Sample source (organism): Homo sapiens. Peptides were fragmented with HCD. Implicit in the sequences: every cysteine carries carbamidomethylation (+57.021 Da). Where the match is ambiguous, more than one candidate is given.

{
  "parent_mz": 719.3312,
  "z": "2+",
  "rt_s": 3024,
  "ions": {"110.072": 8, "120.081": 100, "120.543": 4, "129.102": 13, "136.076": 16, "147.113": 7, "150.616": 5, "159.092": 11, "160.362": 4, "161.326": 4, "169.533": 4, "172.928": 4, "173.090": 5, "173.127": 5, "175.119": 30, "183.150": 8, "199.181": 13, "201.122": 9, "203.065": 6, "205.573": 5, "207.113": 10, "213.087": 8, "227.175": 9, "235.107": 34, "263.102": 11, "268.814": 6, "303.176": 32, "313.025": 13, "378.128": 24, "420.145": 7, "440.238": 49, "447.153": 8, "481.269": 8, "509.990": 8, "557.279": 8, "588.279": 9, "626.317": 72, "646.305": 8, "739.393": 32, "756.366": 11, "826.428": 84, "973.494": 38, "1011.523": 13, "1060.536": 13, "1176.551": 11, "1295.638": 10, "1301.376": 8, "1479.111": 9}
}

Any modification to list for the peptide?
Yes, namely deamidation on N2.

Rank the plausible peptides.
FN[Deamidated]DSFSLWHQR
Estimated confidence: firm
Also possible: none close

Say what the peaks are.
120.081 is imm(F), 826.428 is y6, 626.317 is y4, 440.238 is y3, 973.494 is y7, 235.107 is a2, 739.393 is y5, 303.176 is y2, 175.119 is y1, 378.128 is b3, 1060.536 is y8, 159.092 is imm(W), 263.102 is b2, 201.122 is internal SL, 588.279 is y9²⁺, 110.072 is imm(H), 447.153 is b4-H2O, 203.065 is internal DS, 173.127 is internal SL-CO

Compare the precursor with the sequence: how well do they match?
Error +0.4 ppm vs. calculated m/z 719.3309.

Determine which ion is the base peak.
m/z 120.081 is imm(F): the immonium ion of phenylalanine.

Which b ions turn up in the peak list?
b2 and b3.

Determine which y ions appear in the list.
y1, y2, y3, y4, y5, y6, y7, y8 and y9.